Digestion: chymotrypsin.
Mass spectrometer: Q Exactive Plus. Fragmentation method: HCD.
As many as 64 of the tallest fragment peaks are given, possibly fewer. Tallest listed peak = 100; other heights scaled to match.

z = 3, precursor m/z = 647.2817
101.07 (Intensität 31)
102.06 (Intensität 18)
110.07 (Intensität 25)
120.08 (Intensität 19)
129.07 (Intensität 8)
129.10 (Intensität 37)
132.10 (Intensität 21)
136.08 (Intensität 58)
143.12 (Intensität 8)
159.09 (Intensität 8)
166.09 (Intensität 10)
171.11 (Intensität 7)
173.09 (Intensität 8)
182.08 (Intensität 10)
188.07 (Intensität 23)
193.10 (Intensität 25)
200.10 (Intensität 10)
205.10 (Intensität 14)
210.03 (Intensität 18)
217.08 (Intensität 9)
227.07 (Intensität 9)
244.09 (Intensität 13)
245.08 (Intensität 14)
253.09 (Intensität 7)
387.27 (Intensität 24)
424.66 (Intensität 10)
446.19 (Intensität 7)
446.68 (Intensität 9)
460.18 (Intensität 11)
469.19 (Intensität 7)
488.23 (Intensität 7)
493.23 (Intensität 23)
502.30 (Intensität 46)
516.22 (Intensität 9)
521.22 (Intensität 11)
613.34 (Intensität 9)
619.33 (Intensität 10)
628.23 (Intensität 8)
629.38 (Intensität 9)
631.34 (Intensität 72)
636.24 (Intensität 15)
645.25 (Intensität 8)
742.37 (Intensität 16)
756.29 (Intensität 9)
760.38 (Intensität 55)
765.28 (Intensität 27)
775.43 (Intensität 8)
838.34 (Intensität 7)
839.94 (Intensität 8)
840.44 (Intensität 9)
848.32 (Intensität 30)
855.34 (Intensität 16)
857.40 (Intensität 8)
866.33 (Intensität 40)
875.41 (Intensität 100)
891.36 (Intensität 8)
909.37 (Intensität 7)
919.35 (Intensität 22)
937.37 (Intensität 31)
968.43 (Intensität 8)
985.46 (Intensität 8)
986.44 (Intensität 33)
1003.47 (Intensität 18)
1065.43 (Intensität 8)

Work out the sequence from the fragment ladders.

The neutral mass of the precursor (m/z 647.2817, 3+) is 1938.823 Da.

Starting from water plus a proton (19.018), the y series reads from the C-terminus:
y1 132.10: +113.08 = L/I
y3 387.27: +255.17 = a gap that could be R + V
y4 502.30: +115.03 = D
y5 631.34: +129.04 = E
y6 760.38: +129.04 = E
y7 875.41: +115.03 = D
y8 1003.47: +128.06 = Q
What remains between the final y ion and the whole peptide (MH+)? 936.36 = a stretch of undetermined residues

With a proton (1.007) as the starting point, the b ladder from the N-terminus reads:
b? 521.22: +520.21 = a stretch of undetermined residues
b? 636.24: +115.02 = D
b? 765.28: +129.04 = E
b? 866.33: +101.05 = T
b? 937.37: +71.04 = A
b? 1065.43: +128.06 = Q

The steps fix <520.21>DETAQDEED<255.17>L, where a mass stands for residues that they leave open. Mass does not tell L from I, so L stands for either.

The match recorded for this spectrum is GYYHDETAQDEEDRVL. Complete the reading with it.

The gap of 520.21 is GYYH, calculated 520.207.
The gap of 255.17 is RV, calculated 255.170.
Total: 1938.823 Da calculated, 1938.823 Da from the precursor.

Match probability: 99%
Ion assignments: 875.41 (y7), 631.34 (y5), 136.08 (immonium Y), 760.38 (y6), 502.30 (y4), 866.33 (b7), 986.44 (y8-NH3), 937.37 (b8), 101.07 (immonium Q), 848.32 (b7-H2O), 765.28 (b6), 110.07 (immonium H), 193.10 (a2), 387.27 (y3), 493.23 (y8-H2O^2), 919.35 (b8-H2O), 132.10 (y1), 1003.47 (y8), 102.06 (immonium E), 742.37 (y6-H2O), 855.34 (b14^2), 636.24 (b5), 245.08 (internal DE), 244.09 (internal QD), 460.18 (b8-H2O^2), 521.22 (b4), 200.10 (internal AQ), 424.66 (b7-H2O^2), 227.07 (internal DE-H2O), 217.08 (internal DE-CO), 613.34 (y5-H2O), 173.09 (internal TA), 1065.43 (b9), 857.40 (y7-H2O), 985.46 (y8-H2O), 253.09 (internal HD), 469.19 (b8^2), 909.37 (a8), 838.34 (a7)